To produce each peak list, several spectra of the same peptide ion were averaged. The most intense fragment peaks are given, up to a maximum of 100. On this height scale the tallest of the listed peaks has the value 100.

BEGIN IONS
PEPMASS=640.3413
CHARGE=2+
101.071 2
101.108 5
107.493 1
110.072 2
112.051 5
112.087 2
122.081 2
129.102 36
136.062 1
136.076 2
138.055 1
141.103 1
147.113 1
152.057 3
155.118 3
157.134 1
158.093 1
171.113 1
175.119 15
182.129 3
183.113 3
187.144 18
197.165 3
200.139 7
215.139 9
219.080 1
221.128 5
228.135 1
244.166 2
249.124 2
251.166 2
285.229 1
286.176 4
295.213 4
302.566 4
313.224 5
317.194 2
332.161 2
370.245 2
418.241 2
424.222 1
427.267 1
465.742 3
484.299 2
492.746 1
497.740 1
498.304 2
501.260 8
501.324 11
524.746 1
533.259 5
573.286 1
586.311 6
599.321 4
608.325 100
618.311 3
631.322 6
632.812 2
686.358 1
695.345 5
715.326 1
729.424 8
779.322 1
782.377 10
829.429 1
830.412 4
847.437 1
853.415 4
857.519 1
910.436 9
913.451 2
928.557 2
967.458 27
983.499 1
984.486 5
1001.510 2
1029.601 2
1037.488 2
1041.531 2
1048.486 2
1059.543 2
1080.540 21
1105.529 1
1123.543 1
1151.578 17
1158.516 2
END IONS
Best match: KALGGASGGYTAAR
Estimated probability: 99%
PTMs: none | Chemical formula: C54H90N18O18 | Calculated mass: 1278.6680 Da | Bonds covered: 10 of 13 | Protein: 2-amino-3-ketobutyrate coenzyme A ligase (kbl, P0AB77) | Protein positions: 244-257 | Organism: Escherichia coli | Order taken from the database: G8-Y10
Labelled peaks: 967.458 (y11); 1080.540 (y12); 1151.578 (y13); 175.119 (y1); 782.377 (y8); 910.436 (y10); 200.139 (b2); 101.108 (a1); 313.224 (b3); 695.345 (y7); 295.213 (b3-H2O); 853.415 (y9); 182.129 (b2-H2O); 183.113 (b2-NH3); 418.241 (y4); 370.245 (b4); 317.194 (y3); 498.304 (b6); 136.076 (imm(Y)); 112.087 (imm(R-NH3)); 285.229 (a3); 228.135 (int LGG); 158.093 (y1-NH3); 427.267 (b5)

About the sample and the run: The sample was obtained from Escherichia coli. Dissociation method: HCD.